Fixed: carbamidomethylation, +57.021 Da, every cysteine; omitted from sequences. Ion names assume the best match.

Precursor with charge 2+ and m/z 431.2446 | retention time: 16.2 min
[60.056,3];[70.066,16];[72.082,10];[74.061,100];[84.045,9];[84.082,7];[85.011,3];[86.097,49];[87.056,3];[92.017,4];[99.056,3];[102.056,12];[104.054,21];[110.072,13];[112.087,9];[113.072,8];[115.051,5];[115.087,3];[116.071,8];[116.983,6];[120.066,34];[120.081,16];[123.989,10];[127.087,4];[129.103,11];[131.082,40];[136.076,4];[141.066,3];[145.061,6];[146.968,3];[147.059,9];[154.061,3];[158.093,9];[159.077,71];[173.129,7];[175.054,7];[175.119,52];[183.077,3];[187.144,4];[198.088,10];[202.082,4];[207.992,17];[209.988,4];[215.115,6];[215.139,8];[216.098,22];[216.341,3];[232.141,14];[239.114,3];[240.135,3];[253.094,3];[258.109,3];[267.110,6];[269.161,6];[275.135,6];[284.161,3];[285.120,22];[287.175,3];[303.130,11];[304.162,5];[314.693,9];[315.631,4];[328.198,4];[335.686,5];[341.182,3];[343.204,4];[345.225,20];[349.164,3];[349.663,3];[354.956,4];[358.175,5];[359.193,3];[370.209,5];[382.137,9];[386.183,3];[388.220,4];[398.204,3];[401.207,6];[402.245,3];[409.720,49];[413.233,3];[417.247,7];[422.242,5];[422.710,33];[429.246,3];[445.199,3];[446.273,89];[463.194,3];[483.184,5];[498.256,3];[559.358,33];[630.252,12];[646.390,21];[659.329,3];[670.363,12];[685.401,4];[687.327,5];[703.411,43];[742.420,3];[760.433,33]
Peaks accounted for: 175.119 (y1); 232.141 (y2); 345.225 (y3); 446.273 (y4); 559.358 (y5); 646.390 (y6); 703.411 (y7); 760.433 (y8); 159.077 (b2); 216.098 (b3); 303.130 (b4); 158.093 (y1-NH3); 215.115 (y2-NH3); 328.198 (y3-NH3); 429.246 (y4-NH3); 314.693 (y6-H2O(2+)); 685.401 (y7-H2O); 343.204 (y7-H2O(2+)); 742.420 (y8-H2O); 141.066 (b2-H2O); 198.088 (b3-H2O); 285.120 (b4-H2O); 398.204 (b5-H2O); 74.061 (a1); 131.082 (a2); 275.135 (a4); 422.242 (precursor-H2O(2+)); 87.056 (internal GG-CO); 115.051 (internal GG); 145.061 (internal GS); 187.144 (internal IT-CO); 202.082 (internal GGS); 215.139 (internal IT); 359.193 (internal GSIT); 86.097 (imm(L/I)); 112.087 (imm(R-NH3))
Best hit: TGGSITLGR 0.99
Formula: C35H64N12O13 | Precursor mass error: +3.6 ppm | Matched intensity: 60% | Cleavages seen: 8 of 8 | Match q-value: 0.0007 | Protein match: Outer membrane protein assembly factor BamA (NITINOP_3137, A0A0S4KXM9) | Observed mass: 860.475 Da | Order not shown by the fragments: none

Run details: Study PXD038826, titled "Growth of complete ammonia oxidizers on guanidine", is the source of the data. This one is from Candidatus Nitrospira inopinata. Protease used: trypsin. The spectra come from Q Exactive HF, and fragmentation was by HCD.